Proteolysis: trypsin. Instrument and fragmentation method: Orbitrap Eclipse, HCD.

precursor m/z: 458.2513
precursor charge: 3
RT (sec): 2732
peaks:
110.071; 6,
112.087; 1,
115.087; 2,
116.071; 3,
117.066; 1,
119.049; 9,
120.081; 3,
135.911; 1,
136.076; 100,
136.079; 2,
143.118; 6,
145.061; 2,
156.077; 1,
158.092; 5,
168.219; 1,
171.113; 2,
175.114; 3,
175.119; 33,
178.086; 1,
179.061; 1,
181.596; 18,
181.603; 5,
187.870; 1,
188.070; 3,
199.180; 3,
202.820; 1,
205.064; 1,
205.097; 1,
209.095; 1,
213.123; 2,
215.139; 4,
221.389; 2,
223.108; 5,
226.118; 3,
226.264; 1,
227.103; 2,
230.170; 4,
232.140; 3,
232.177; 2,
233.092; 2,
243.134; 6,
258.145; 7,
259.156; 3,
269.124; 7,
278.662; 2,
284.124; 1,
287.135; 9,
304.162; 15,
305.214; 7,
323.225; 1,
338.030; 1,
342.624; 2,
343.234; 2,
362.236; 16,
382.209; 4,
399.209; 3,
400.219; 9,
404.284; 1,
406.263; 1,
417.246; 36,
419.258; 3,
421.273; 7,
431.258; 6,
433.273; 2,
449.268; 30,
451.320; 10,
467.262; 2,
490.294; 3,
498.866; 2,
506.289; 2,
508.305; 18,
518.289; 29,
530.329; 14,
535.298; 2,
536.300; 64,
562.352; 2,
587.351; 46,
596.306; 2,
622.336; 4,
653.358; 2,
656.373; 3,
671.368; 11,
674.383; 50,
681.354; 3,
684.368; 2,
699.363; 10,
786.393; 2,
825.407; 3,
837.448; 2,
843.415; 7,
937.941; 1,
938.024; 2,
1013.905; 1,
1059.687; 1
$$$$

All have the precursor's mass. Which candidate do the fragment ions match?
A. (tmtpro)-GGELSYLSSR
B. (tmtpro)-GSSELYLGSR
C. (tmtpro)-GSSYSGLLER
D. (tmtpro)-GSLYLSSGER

C. The number of matched b and y ions is 3 for A, 5 for B, 13 for C and 5 for D.

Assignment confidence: confident
Assignments:
112.087 → R-NH3 immonium
117.066 → int. SG-CO
136.076 → Y immonium
143.118 → int. GL-CO
145.061 → int. SG
158.092 → y1-NH3
171.113 → int. GL
175.119 → y1
215.139 → int. LE-CO
243.134 → int. LE
258.145 → int. SGL
287.135 → y2-NH3
304.162 → y2
305.214 → intact tag
362.236 → b1
400.219 → y3-NH3
417.246 → y3
421.273 → a2
431.258 → b2-H2O
449.268 → b2
508.305 → a3
518.289 → b3-H2O
530.329 → y4
536.300 → b3
587.351 → y5
656.373 → y6-H2O
671.368 → a4
674.383 → y6
681.354 → b4-H2O
699.363 → b4
786.393 → b5
825.407 → b6-H2O
837.448 → y7
843.415 → b6